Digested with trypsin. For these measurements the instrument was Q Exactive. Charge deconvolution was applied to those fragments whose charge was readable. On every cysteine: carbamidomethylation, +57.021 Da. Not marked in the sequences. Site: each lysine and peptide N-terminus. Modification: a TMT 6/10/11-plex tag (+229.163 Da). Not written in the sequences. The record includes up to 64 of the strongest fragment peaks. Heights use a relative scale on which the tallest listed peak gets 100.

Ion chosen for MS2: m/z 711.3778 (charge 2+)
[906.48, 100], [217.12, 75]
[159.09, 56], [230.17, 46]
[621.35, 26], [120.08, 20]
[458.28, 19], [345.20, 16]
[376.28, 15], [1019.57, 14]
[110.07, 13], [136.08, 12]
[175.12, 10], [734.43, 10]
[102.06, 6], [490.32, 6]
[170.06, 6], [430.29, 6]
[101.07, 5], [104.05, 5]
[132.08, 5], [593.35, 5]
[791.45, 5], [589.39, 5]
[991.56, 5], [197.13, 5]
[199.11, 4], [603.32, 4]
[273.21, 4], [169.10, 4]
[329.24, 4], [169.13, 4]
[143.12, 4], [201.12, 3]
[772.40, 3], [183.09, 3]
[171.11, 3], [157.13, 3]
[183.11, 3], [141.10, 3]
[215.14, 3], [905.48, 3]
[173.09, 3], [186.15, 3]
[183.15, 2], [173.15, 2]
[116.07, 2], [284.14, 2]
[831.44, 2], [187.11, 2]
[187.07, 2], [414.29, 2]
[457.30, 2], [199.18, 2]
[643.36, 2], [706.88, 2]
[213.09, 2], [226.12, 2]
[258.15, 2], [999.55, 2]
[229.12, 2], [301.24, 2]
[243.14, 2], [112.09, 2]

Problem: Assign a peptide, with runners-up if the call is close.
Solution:
* DIYLGDIWPT (confidence 99%)

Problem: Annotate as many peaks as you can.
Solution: y1-H2O 102.06; imm Y 136.08; internal LG-CO 143.12; imm W 159.09; internal LG 171.11; y2-H2O 199.11; internal DI-CO 201.12; y2 217.12; internal DI 229.12; intact tag 230.17; internal WP 284.14; b1 345.20; a2 430.29; b2 458.28; a3 593.35; b3 621.35; b4 734.43; b5 791.45; b6 906.48; a7 991.56; b7 1019.57

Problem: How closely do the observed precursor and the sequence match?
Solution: Error -2.2 ppm vs. calculated m/z 711.3793.

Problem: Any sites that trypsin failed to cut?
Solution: No, none.

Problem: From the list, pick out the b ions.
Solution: b1, b2, b3, b4, b5, b6 and b7.